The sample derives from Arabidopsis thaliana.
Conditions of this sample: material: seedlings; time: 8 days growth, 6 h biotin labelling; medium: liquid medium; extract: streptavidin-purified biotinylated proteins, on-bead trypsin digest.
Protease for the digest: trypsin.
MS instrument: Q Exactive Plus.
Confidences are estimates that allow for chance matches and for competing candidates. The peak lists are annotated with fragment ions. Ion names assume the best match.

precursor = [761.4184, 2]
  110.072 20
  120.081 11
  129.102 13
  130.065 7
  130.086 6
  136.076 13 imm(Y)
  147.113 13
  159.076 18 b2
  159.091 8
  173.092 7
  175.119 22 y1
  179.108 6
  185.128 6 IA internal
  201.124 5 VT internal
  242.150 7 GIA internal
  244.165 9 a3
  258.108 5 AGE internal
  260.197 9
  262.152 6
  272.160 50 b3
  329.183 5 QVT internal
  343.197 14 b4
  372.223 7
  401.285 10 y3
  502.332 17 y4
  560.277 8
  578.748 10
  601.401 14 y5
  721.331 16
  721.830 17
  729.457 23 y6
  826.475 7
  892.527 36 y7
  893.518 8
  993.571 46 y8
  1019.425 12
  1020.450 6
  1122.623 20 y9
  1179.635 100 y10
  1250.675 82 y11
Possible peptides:
#1 TGIAGETYQVTLLR, probability 99%
Modified residues: none
Molecular formula: C67H112N18O22
Theoretical neutral mass: 1520.8199 Da
Precursor mass error: +1.6 ppm
Explained intensity: 72%
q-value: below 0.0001
Measured neutral mass: 1520.822 Da
Order not fixed by the main ion series: T1-G2